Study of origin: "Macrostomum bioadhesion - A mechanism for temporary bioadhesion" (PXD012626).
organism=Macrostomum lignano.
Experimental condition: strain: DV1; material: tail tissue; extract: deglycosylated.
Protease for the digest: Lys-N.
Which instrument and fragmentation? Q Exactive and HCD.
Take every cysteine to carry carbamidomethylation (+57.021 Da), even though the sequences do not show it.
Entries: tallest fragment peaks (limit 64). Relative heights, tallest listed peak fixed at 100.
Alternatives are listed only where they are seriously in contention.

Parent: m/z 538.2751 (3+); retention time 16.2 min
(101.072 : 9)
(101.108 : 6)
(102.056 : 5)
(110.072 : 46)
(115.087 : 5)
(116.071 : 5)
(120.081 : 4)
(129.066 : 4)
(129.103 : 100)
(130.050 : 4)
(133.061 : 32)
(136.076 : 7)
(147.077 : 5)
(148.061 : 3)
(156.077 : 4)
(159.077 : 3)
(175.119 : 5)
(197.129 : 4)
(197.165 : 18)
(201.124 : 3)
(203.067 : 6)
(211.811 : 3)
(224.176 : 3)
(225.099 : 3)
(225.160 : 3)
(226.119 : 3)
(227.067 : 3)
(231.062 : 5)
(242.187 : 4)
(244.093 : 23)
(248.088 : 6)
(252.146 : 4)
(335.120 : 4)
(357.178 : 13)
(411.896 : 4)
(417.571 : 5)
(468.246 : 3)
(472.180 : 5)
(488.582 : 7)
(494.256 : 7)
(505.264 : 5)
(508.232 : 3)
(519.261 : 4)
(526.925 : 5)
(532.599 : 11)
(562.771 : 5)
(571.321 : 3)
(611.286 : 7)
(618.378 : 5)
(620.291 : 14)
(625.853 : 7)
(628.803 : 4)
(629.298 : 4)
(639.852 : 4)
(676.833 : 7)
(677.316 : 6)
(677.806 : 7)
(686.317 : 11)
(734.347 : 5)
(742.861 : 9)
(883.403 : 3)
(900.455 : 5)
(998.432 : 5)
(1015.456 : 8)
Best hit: KIDQIAQRSTHSDN
P(correct): 99%
Monoisotopic mass: 1611.7965 Da
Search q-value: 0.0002
Order not fixed by the main ion series: Q4-I5, A6-T10
Ion assignments: [(101.072, "imm Q"), (101.108, "a1"), (110.072, "imm H"), (133.061, "y1"), (224.176, "b2-H2O"), (225.160, "b2-NH3"), (231.062, "y2-NH3"), (242.187, "b2"), (248.088, "y2"), (335.120, "y3"), (357.178, "internal-IDQ"), (468.246, "b4-NH3"), (472.180, "y4"), (508.232, "y9(2+)"), (532.599, "precursor-NH3(3+)"), (571.321, "b10(2+)"), (620.291, "y11-NH3(2+)"), (628.803, "y11(2+)"), (639.852, "b11(2+)"), (677.316, "y12-H2O(2+)"), (677.806, "y12-NH3(2+)"), (686.317, "y12(2+)"), (734.347, "y13-NH3(2+)"), (742.861, "y13(2+)"), (998.432, "y9-NH3"), (1015.456, "y9")]